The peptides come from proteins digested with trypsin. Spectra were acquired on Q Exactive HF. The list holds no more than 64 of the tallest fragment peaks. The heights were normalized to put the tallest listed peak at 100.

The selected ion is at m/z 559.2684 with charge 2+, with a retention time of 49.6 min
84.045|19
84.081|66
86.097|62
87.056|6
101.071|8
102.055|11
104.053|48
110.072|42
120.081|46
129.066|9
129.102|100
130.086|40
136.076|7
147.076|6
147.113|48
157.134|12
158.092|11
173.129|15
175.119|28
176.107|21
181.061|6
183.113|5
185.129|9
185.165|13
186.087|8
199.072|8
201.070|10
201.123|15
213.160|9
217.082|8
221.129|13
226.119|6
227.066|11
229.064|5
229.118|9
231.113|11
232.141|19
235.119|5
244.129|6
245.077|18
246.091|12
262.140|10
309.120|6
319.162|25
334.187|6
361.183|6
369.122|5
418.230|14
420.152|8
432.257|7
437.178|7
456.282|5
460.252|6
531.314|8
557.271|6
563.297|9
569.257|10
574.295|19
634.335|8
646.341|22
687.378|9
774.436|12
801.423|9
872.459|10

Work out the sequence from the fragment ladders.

With m/z 559.2684 and charge 2+, the precursor has a neutral mass of 1116.522 Da.

y series, C-terminal end first, starting from the mass of water plus a proton (19.018):
y1 175.119: +156.101 = R
y2 232.141: +57.022 = G
y3 361.183: +129.042 = E
y4 460.252: +99.069 = V
y5 574.295: +114.043 = N
y6 687.378: +113.083 = L/I
y7 801.423: +114.045 = N
y8 872.459: +71.036 = A
Spacing between the final y ion and MH+: 245.07 = maybe M + N; order not shown

Combined: <245.07>ANLNVEGR. These steps give only the mass of each gap. L = Leu or Ile.

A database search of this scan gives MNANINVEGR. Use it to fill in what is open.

245.07 = MN (calculated 245.083)
Calculated mass 1116.535 Da; observed 1116.522 Da.

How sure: high, 90%
Peak annotations: 84.045 -> Imm-E-H2O; 86.097 -> Imm-L/I; 87.056 -> Imm-N; 102.055 -> Imm-E; 104.053 -> Imm-M; 158.092 -> y1-NH3; 175.119 -> y1; 229.064 -> b2-NH3; 232.141 -> y2; 246.091 -> b2; 361.183 -> y3; 460.252 -> y4; 557.271 -> y5-NH3; 574.295 -> y5; 687.378 -> y6; 801.423 -> y7; 872.459 -> y8